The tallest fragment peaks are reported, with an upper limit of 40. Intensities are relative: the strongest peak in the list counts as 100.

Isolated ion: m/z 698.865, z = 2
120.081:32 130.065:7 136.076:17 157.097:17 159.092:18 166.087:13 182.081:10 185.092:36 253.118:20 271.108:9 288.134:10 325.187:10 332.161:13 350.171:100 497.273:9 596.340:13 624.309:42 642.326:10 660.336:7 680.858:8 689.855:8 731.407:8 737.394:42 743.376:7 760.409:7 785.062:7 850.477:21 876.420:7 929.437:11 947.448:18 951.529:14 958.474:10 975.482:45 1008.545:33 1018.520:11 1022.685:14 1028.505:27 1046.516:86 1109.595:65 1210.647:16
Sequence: WTTGTIISSQRF
P(correct): 0.99
Chemical formula: C63H97N17O19
Calculated monoisotopic mass: 1395.7147 Da
Share of listed intensity explained: 38%
Bond coverage: 8 of 11
Neutral mass: 1395.715 Da
Peak labels:
* 1109.595 = y_10
* 737.394 = y_6
* 624.309 = y_5
* 1008.545 = y_9
* 120.081 = immonium F
* 850.477 = y_7
* 159.092 = immonium W
* 1210.647 = y_11
* 951.529 = y_8
* 166.087 = y_1
* 288.134 = b_2
* 642.326 = b_6-H2O
* 689.855 = p-H2O²⁺
* 660.336 = b_6

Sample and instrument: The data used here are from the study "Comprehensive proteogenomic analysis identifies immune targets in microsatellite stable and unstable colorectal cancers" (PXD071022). Biological source: Homo sapiens. No protease digestion was performed before the peptides were measured. Source instrument: Orbitrap Ascend.